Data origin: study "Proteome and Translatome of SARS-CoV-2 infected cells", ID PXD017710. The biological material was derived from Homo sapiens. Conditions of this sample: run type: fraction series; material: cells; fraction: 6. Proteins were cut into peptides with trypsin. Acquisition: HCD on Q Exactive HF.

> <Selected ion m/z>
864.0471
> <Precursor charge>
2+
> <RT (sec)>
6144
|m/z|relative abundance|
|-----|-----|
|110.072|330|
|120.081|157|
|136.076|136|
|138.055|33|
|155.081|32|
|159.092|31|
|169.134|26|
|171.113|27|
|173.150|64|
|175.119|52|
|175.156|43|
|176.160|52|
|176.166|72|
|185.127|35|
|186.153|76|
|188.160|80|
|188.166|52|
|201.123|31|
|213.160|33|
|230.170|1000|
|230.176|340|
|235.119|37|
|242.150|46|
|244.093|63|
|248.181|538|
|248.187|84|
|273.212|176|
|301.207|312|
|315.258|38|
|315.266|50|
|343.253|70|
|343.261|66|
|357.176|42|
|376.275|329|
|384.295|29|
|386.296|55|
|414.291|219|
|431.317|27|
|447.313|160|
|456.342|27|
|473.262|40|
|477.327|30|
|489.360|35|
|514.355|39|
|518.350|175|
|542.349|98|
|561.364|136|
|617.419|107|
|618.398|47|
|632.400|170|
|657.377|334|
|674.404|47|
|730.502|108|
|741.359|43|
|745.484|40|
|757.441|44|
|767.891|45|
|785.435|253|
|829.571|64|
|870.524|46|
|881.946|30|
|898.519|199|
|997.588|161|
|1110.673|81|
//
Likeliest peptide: [TMT6plex]-ALQDQLVLVAAK[TMT6plex]
Confidence: 0.99
Chemical formula: C73[13C]8H141N17[15N]2O21; Calculated monoisotopic mass: 1726.0759 Da; Intensity explained: 54%; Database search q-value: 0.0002; Protein: Angiotensinogen (AGT, P01019); Location: 74-85; Species: Homo sapiens; Order not fixed by the main ion series: none
Peak assignments: 230.170 intact tag, 657.377 b_4, 376.275 y_1, 301.207 b_1, 785.435 b_5, 414.291 b_2, 898.519 b_6, 273.212 a_1, 518.350 y_3, 997.588 b_7, 447.313 y_2, 730.502 y_5, 617.419 y_4, 542.349 b_3, 1110.673 b_8, 829.571 y_6, 386.296 a_2, 242.150 int VAA, 870.524 a_6, 757.441 a_5, 357.176 int LQD, 514.355 a_3